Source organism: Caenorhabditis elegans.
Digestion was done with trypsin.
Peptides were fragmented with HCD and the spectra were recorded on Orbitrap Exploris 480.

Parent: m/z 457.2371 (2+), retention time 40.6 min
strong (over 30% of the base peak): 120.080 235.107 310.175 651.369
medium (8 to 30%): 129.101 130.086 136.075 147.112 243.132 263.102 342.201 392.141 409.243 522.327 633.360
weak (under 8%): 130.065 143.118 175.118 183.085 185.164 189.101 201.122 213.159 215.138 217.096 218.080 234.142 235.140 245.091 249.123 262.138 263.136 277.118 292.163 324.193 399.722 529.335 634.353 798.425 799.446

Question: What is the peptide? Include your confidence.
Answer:
  N(+0.98)FEIVYK [99%]

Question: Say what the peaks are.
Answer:
- 120.080: Imm-F
- 129.101: y1-H2O
- 130.086: y1-NH3
- 136.075: Imm-Y
- 147.112: y1
- 185.164: internal IV-CO
- 213.159: internal IV
- 215.138: internal EI-CO
- 235.107: a2
- 243.132: internal EI
- 245.091: b2-H2O
- 249.123: internal FE-CO
- 263.102: b2
- 263.136: internal VY
- 277.118: internal FE
- 292.163: y2-H2O
- 310.175: y2
- 324.193: internal EIV-H2O
- 342.201: internal EIV
- 392.141: b3
- 399.722: y6²⁺
- 409.243: y3
- 522.327: y4
- 633.360: y5-H2O
- 651.369: y5

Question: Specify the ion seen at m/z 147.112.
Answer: m/z 147.112 is due to y1, that is, the last residue (K), charge 1+.